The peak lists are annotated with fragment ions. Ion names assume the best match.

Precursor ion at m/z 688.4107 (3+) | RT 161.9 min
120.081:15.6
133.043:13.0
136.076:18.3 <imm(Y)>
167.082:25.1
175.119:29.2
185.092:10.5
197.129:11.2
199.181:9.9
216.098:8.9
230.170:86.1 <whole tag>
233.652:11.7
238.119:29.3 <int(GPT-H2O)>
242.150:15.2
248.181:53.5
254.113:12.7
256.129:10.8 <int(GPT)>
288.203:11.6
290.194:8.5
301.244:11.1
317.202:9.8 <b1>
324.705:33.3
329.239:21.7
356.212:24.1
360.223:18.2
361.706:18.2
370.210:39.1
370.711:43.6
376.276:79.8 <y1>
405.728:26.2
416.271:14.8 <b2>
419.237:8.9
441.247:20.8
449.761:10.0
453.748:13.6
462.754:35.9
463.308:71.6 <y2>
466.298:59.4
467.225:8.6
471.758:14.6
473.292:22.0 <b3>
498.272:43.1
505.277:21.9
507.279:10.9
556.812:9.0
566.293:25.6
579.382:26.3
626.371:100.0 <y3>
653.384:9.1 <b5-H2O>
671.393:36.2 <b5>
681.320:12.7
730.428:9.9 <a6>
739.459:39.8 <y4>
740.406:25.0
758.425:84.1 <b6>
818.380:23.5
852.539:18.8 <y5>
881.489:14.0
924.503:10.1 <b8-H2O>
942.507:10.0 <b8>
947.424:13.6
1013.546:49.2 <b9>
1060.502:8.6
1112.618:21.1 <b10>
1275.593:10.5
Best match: (tmt)-SVGPTSPSAVVLLYSK(tmt), 0.99
Mods: a TMT 6/10/11-plex tag on the N-terminus and a TMT 6/10/11-plex tag on K16
Elemental formula: C89[13C]8H161N19[15N]2O27
Theoretical neutral mass: 2062.2080 Da
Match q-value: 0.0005
Taxon: Homo sapiens
Measured neutral mass: 2062.210 Da
Termini: one end was not made by the enzyme
Order not fixed by the main ion series: P4-T5, P7-S8

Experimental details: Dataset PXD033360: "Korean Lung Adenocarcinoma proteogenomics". The sample derives from Homo sapiens. The sample was digested using trypsin. Measured on Q Exactive (HCD).